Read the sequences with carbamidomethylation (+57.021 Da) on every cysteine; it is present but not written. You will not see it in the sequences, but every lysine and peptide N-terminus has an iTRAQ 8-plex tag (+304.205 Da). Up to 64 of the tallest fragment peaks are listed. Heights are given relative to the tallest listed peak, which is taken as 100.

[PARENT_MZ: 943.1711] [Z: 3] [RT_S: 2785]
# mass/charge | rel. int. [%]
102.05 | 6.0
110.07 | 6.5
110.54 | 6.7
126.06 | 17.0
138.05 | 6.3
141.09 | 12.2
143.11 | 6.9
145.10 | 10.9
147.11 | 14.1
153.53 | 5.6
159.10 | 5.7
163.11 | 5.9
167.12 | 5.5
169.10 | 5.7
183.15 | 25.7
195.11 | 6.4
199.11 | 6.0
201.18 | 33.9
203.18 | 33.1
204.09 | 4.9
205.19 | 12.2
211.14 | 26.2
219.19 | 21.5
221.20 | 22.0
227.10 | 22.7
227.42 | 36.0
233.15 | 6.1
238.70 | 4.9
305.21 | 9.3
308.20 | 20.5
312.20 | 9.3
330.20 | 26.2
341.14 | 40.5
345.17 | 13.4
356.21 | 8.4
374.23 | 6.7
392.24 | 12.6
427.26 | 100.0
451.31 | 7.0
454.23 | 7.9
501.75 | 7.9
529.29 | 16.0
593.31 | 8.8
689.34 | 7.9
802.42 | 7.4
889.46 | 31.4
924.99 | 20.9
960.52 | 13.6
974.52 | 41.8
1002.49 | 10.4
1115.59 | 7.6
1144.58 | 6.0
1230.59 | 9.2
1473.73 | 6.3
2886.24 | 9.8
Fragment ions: 233.15 -> y2 +LT, 330.20 -> y3 +P, 427.26 -> y4 +P, 392.24 -> b1 +S, 529.29 -> b2 +H, 689.34 -> b3 +C, 345.17 -> b3(2+), 802.42 -> b4 +I, 1002.49 -> b6 +AE, 501.75 -> b6(2+), 1115.59 -> b7 +I, 1230.59 -> b8 +D, 889.46 -> b10(2+) +KD, 924.99 -> b11(2+) +A, 974.52 -> b12(2+) +V, 1144.58 -> b15(2+) +PEN, 102.05 -> y1-H2O, 312.20 -> y3-H2O, 167.12 -> int(PP-CO), 183.15 -> int(LP-CO), 195.11 -> int(PP), 199.11 -> int(PE-CO), 211.14 -> int(LP), 227.10 -> int(PE), 308.20 -> int(LPP), 341.14 -> int(PEN), 110.07 -> imm. H, 305.21 -> cleaved tag
Peptide: SHCIAEIDKDAVPENLPPLT (99%)
Modified residues: only the fixed ones
Calculated mass: 2826.5047 Da
Precursor mass error: -4.7 ppm
Bonds covered: 14 of 19
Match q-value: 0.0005
Specificity: one end was not made by the enzyme
Residues whose order the peaks leave open: A5-E6, K9-D10, P13-N15, L19-T20

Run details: Species of origin: Capra hircus. enzyme=trypsin. Mass spectrometer used: Q Exactive HF.